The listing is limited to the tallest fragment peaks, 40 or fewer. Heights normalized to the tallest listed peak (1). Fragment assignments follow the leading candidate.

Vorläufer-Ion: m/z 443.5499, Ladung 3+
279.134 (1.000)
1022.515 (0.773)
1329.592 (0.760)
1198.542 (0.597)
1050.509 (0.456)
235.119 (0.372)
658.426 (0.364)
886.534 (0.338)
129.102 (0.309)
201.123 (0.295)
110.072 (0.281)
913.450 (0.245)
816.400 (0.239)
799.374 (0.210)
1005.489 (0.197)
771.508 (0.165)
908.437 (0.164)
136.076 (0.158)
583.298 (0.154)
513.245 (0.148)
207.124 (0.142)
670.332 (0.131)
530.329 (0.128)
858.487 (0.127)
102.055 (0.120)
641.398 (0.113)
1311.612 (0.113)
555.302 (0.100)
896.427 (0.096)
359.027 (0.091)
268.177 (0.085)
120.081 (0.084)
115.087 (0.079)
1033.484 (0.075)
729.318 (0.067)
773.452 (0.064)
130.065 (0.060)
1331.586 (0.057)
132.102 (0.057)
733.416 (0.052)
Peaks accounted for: {"102.06": "imm. E", "110.07": "imm. H", "136.08": "imm. Y", "268.18": "b2-NH3", "279.13": "y2", "513.25": "y4", "583.30": "b4-NH3", "670.33": "b5-NH3", "729.32": "y6", "799.37": "b6-NH3", "816.40": "b6", "896.43": "b7-NH3", "913.45": "b7", "1022.52": "a8", "1033.48": "b8-NH3", "1050.51": "b8"}
Rank 1: KRWESEPHPY
Confidence: 90%
Modifications: none | Elemental formula: C61H85N17O17 | Monoisotopic mass: 1327.6309 Da | Precursor error: -2.3 ppm | Share of listed intensity explained: 47% | Backbone bonds with an ion: 4 of 9 | Protein: E3 ubiquitin-protein ligase RNF213 (RNF213, Q63HN8) | Precursor neutral mass: 1327.628 Da | Order taken from the database: K1-E4, S5-E6, P9-Y10

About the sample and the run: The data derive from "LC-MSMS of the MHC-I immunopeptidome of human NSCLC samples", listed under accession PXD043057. The analysed material came from Homo sapiens. Recorded for this sample: material: lung tumor tissue; clinical group: non-small cell lung carcinoma; extract: MHC class I immunoprecipitation (W6/32), eluted peptides. Take into account that no protease digestion was applied to these peptides. These spectra were measured on orbitrap.